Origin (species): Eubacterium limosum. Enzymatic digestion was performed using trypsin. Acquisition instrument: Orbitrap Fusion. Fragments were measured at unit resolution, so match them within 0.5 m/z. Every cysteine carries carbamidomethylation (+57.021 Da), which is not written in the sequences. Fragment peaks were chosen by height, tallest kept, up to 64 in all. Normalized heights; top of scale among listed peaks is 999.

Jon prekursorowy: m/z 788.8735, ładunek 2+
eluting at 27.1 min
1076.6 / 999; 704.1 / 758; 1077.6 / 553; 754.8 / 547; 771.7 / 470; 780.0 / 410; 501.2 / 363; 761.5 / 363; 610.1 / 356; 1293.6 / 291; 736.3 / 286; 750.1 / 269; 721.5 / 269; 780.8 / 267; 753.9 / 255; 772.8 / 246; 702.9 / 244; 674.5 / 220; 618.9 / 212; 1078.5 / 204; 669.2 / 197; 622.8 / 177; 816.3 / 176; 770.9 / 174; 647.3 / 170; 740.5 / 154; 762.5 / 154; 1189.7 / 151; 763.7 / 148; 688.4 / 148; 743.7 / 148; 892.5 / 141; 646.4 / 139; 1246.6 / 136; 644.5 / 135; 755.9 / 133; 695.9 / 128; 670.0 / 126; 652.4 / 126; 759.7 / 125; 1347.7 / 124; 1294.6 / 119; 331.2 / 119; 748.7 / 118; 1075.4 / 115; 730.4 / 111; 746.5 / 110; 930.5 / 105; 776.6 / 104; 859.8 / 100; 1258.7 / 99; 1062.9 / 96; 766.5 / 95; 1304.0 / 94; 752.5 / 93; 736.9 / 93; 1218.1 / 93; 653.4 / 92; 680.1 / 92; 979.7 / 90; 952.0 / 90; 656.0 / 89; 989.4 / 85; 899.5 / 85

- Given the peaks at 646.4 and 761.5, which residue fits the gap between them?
  Measured gap 115.1 versus residue mass 115.0: a match to aspartate (D).

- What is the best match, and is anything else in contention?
  VALGCPSMDGEALEK
Estimated confidence: confident, 99%

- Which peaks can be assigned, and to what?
  501.2	b5
610.1	y11-H2O 2+
618.9	y11 2+
646.4	y6
647.3	y12 2+
704.1	y13 2+
761.5	y7
762.5	y7 isotope
780.0	precursor-H2O 2+
816.3	b8
892.5	y8
979.7	y9
1076.6	y10
1077.6	y10 isotope
1293.6	y12
1294.6	y12 isotope

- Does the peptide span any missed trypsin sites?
  None were missed.

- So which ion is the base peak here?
  m/z 1076.6 is identified as y10, representing the last 10 residues (PSMDGEALEK), charge 1+.